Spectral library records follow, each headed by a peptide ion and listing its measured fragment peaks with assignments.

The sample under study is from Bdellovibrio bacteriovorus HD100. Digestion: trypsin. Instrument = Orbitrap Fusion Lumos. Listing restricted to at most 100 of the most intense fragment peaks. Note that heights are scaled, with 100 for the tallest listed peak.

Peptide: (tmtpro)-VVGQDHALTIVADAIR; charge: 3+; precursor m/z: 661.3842
110.071  62 [imm H]
175.119  22 [y1]
209.103  6 [internal-HA]
215.139  3 [internal-LT]
225.098  8
226.814  23
226.830  22
232.140  6
236.067  5
271.177  3 [y2-NH3]
284.087  3
286.139  3 [internal-VAD]
301.115  3 [internal-GQD]
305.215  5 [intact tag]
310.212  3
324.130  4 [internal-DHA]
338.183  6
357.177  3 [internal-VADA]
359.212  4
359.240  51 [y3]
376.290  5 [a1]
404.283  27 [b1]
447.759  7
448.254  6
456.765  75
461.757  8 [b6-H2O 2+]
470.762  100 [b6 2+]
492.283  12
503.351  22 [b2]
506.280  50 [b7 2+]
519.347  7
545.303  13 [y5]
548.825  6
560.372  15 [b3]
562.823  19 [b8 2+]
590.346  5 [y11 2+]
604.341  27 [b9-H2O 2+]
613.347  8 [b9 2+]
618.414  11
644.372  29 [y6]
688.433  18 [b4]
689.448  16
705.458  3
719.419  2 [b11 2+]
719.928  4
740.398  3 [y14 2+]
757.456  27 [y7]
786.423  4
788.520  5
789.936  5 [y15 2+]
790.435  9 [y15 2+ iso1]
803.458  97 [b5]
812.955  6
814.479  4
841.498  2
858.503  61 [y8]
877.502  3
911.507  5
913.507  3
914.012  4
953.576  3 [y9-H2O]
971.587  62 [y9]
1024.614  3 [y10-H2O]
1042.624  43 [y10]
1063.443  3
1177.469  2
1179.687  8 [y11]
1294.704  4 [y12]
1463.756  2
1479.789  4 [y14]
1480.793  5 [y14 iso1]
1579.872  2
Confidence: 99%

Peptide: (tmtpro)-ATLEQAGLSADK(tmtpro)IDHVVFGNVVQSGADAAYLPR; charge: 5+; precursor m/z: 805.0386
183.149  6
216.099  5 [internal-QS]
226.822  50
228.135  4 [internal-VQ]
233.180  3
244.093  5 [internal-GAD]
255.108  4
255.146  8 [y2-NH3]
258.108  7 [internal-EQ]
272.171  21 [y2]
286.691  3
319.141  4 [internal-FGN]
325.186  27
331.125  5 [internal-SGAD]
336.704  5
359.214  18
376.253  4 [b1]
385.230  3
385.256  16 [y3]
407.740  14
418.300  7
424.249  14
441.772  7
451.319  15
459.765  8
473.780  4
477.298  12 [b2]
488.275  8
517.276  5
522.358  7
532.342  8
533.255  7
548.319  26 [y4]
565.782  12 [y11-H2O 2+]
590.384  23 [b3]
603.377  11
619.356  34 [y5]
621.350  3
635.361  4
670.879  3
689.835  6
690.393  41 [y6]
717.421  87
719.424  23 [b4]
720.402  31 [b15 3+]
753.427  30 [b16 3+]
786.449  40 [b17 3+]
786.783  64 [b17 3+ iso1]
835.470  18 [b18 3+]
854.811  22
883.497  32
892.493  100 [b20 3+]
916.518  28
925.516  58 [b21 3+]
927.560  32
933.477  31 [y9]
958.538  21 [b22 3+]
1001.893  8
1011.579  13 [b14 2+]
1012.073  18 [b14 2+ iso1]
1020.511  48 [y10]
1065.503  67
1080.098  5 [b15 2+]
1113.535  5
1129.635  5 [b16 2+]
1130.549  9 [y11-H2O]
1131.550  16 [y11-NH3]
1148.569  36 [y11]
1164.562  5
1235.650  2
1236.646  3
1247.638  3 [y12]
1258.172  6
1261.175  4
1292.632  4
1308.224  3
1308.702  4
1310.202  3
1361.736  4
1379.668  3
1488.751  86
2981.463  9
3214.502  2
3337.604  3
Confidence: 99%

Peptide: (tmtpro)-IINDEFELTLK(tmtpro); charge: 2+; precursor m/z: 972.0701
226.817  48
226.833  12
230.170  13
232.177  6
233.181  8
271.034  2
277.118  3 [internal-EF]
294.720  2
304.233  4
305.214  31 [intact tag]
306.414  2
324.786  3
359.121  3 [internal-NDE]
388.287  9
389.303  2
390.304  38 [a1]
417.295  3
418.299  100 [b1]
450.317  3
451.320  77 [y1]
503.388  5 [a2]
531.383  39 [b2]
564.404  35 [y2]
588.389  3
610.307  2
617.426  2 [a3]
619.268  3
645.426  16 [b3]
647.443  3 [y3-H2O]
660.512  2
664.443  3
665.452  54 [y3]
703.291  2
705.369  2
707.378  3
748.313  3
760.451  49 [b4]
778.535  40 [y4]
786.415  2
818.720  2
861.498  5 [a5]
889.492  36 [b5]
907.577  22 [y5]
950.068  4
963.066  15 [parent-H2O 2+]
1008.567  9 [a6]
1036.559  23 [b6]
1054.649  23 [y6]
1137.608  8 [a7]
1164.609  2
1165.601  56 [b7]
1183.690  20 [y7]
1250.701  7 [a8]
1261.661  4 [b8-NH3]
1278.688  37 [b8]
1298.716  12 [y8]
1335.728  5
1361.729  15 [b9-H2O]
1379.737  26 [b9]
1412.754  17 [y9]
1474.806  14 [b10-H2O]
1492.817  7 [b10]
1525.842  25 [y10]
1638.921  8
1710.966  7
1763.984  7
1764.977  10
1782.001  57
1787.008  16
1788.018  21
Confidence: 99%

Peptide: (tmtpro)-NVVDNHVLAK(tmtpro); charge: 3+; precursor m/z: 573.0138
110.071  64 [imm H]
209.139  3 [internal-HV-CO]
215.102  2 [internal-VD]
224.114  5 [internal-NH-CO]
226.813  5
226.829  7
230.170  5
233.180  3
235.082  3
237.134  3 [internal-HV]
252.109  5 [internal-NH]
305.214  5 [intact tag]
309.201  2
329.145  1 [internal-VDN]
332.207  2
334.148  1
350.109  2
351.177  3 [internal-NHV]
367.136  2 [internal-DNH]
388.287  4
393.706  2
419.257  10 [b1]
451.320  30 [y1]
469.260  6
469.754  27
478.267  43
483.752  12 [b6-NH3 2+]
492.264  46 [b6 2+]
518.325  24 [b2]
522.357  43 [y2]
527.801  5
533.284  4 [b7-NH3 2+]
541.799  9 [b7 2+]
598.339  4 [b8 2+]
617.392  16 [b3]
621.349  2
633.858  2 [b9 2+]
634.431  5
635.441  79 [y3]
638.401  1
642.865  2
645.426  1
649.348  6
732.420  42 [b4]
734.508  22 [y4]
777.952  3
778.449  10
780.958  7
801.439  2
818.468  7 [a5]
822.391  1
828.451  2 [b5-H2O]
829.434  3 [b5-NH3]
845.460  6
846.463  100 [b5]
871.566  1 [y5]
955.529  1 [a6]
966.496  3 [b6-NH3]
983.521  6 [b6]
1082.584  2 [b7]
1100.633  2 [y7]
1245.691  1
1394.755  3
1396.753  4
1404.789  2
1406.798  2
1407.792  2
Confidence: 99%